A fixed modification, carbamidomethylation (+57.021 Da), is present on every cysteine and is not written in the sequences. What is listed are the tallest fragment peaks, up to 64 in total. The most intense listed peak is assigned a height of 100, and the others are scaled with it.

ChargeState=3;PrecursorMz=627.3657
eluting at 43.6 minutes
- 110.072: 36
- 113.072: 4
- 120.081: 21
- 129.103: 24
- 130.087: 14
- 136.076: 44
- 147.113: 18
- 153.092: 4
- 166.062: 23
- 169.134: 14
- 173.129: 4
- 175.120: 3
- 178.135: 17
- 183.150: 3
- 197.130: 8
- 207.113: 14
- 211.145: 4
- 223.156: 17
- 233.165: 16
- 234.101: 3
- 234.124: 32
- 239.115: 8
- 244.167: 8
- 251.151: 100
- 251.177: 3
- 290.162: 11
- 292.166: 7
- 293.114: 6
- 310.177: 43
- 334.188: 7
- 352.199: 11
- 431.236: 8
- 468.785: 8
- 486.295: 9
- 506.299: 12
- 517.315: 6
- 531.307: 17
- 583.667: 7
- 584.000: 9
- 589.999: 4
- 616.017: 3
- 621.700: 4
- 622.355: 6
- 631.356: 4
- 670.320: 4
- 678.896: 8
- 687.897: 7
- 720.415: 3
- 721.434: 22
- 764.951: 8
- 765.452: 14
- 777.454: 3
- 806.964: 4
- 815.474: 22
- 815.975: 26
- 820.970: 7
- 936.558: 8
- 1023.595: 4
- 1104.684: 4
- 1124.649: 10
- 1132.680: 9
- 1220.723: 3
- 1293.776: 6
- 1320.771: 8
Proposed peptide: LHTSPLTQIRLNPVYK (good)
Precursor error: +3.9 ppm | Share of listed intensity explained: 61% | Source protein: Peptidylprolyl isomerase domain and WD repeat-containing protein 1 (PPWD1, Q96BP3) | Stretches of unproven order: L1-H2, P5-N12, P13-V14
Matched peaks:
Imm-H	110.07
y1-H2O	129.10
y1-NH3	130.09
Imm-Y	136.08
y1	147.11
PV-CO internal	169.13
PL-CO internal	183.15
PV internal	197.13
PL internal	211.15
a2	223.16
HT internal	239.12
b2	251.15
y2-H2O	292.17
y2	310.18
b3-H2O	334.19
b3	352.20
y4	506.30
b6-H2O	631.36
b12-H2O^2+	678.90
b12^2+	687.90
y12^2+	721.43
y13^2+	764.95
y13^2+ iso1	765.45
b14-NH3^2+	777.45
y14-NH3^2+	806.96
y14^2+	815.47
y14^2+ iso1	815.98

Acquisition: The sample was obtained from Homo sapiens. Proteolytic enzyme: trypsin. The fragments were produced by HCD.